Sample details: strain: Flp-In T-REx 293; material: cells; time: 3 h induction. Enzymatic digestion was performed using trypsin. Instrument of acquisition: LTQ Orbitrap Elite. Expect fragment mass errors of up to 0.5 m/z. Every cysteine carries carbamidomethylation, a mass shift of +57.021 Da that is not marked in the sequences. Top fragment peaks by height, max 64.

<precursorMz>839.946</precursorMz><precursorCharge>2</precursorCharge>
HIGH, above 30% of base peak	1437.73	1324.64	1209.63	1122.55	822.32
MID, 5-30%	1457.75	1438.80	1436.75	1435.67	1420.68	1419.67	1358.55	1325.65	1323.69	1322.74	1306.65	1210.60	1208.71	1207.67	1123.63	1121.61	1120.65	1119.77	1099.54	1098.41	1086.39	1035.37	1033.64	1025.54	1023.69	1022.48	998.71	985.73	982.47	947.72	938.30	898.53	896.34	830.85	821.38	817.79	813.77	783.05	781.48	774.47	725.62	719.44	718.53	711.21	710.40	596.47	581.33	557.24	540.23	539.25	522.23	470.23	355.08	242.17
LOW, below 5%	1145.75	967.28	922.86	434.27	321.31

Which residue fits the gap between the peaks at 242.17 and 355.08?
Gap 112.91: leucine or isoleucine (L/I), residue mass 113.08.

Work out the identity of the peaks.
- b2, 242.17
- y3, 321.31
- b3, 355.08
- y4, 434.27
- b4, 470.23
- b5-H2O, 539.25
- b5, 557.24
- y5, 581.33
- y11-H2O 2+, 596.47
- y6, 710.40
- y6 isotope, 711.21
- y13 2+, 719.44
- y14-H2O 2+, 774.47
- y7, 781.48
- p-H2O 2+, 830.85
- y8, 896.34
- b8, 898.53
- y9, 1025.54
- b10, 1098.41
- y10, 1122.55
- y10 isotope, 1123.63
- y11, 1209.63
- y11 isotope, 1210.60
- y12-H2O, 1306.65
- y12, 1324.64
- y12 isotope, 1325.65
- b12, 1358.55
- y13-H2O, 1419.67
- y13, 1437.73
- y13 isotope, 1438.80
- b13, 1457.75

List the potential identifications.
LQLDSPEDAEFIVAK[Label:2H(4)]
Est. probability: 99%